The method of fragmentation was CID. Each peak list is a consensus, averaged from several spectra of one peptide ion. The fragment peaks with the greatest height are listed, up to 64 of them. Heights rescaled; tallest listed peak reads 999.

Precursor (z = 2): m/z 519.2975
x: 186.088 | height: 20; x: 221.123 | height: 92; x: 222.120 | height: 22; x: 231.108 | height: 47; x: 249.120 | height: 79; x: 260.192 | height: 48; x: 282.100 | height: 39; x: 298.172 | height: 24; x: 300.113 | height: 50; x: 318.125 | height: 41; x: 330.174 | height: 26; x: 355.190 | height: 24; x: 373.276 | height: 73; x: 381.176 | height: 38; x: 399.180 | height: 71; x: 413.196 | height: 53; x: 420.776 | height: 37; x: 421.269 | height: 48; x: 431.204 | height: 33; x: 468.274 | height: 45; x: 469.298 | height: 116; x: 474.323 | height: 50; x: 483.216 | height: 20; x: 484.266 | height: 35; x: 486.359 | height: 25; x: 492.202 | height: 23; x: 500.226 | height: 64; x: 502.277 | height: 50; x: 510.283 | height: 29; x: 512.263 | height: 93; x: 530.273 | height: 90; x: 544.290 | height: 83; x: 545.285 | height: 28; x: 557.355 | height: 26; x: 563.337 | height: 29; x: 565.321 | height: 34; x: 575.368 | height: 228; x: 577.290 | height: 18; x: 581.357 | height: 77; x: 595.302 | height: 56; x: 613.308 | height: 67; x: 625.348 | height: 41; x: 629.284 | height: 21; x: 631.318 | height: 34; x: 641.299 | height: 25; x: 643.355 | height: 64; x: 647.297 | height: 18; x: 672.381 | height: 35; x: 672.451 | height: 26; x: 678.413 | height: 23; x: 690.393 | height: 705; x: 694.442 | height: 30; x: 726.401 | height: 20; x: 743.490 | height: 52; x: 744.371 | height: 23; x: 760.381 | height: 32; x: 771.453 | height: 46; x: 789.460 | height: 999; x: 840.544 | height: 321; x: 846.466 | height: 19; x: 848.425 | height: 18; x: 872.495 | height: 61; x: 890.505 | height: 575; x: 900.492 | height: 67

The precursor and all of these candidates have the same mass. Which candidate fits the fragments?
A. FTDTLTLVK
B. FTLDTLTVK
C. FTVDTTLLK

Candidate C, FTVDTTLLK. Compare the matched b and y ions: 3 for A, 3 for B and 8 for C.

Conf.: near certain, 99%
Peak assignments:
260.192: y2
373.276: y3
474.323: y4
575.368: y5
690.393: y6
789.460: y7
890.505: y8
249.120: b2
557.355: y5-H2O
672.381: y6-H2O
771.453: y7-H2O
872.495: y8-H2O
231.108: b2-H2O
330.174: b3-H2O
647.297: b6-H2O
760.381: b7-H2O
221.123: a2
510.283: parent-H2O 2+
300.113: DTT-H2O internal
318.125: DTT internal
431.204: DTTL internal